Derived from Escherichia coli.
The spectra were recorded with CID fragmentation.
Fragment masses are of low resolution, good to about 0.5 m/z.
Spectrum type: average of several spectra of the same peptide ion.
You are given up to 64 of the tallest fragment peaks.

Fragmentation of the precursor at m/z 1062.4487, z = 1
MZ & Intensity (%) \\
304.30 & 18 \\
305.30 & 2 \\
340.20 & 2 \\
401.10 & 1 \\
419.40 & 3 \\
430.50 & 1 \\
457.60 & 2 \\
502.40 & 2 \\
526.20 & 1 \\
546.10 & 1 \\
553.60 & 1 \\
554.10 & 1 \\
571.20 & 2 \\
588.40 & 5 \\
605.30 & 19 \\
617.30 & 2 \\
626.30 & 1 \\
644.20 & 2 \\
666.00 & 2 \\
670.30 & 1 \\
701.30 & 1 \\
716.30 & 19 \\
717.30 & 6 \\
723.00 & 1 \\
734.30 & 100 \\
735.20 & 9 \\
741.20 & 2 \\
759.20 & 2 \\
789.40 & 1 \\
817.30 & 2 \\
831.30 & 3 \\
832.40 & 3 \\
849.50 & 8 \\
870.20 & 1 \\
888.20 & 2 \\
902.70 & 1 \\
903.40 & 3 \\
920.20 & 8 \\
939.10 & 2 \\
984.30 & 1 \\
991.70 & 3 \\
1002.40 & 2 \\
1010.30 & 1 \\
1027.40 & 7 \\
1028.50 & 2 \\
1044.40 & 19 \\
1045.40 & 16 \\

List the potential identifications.
AAADEWDER, almost certain, 99%

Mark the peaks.
304.30  y2
605.30  y4
716.30  y5-H2O
717.30  y5-H2O isotope
734.30  y5
735.20  y5 isotope
1044.40  precursor-H2O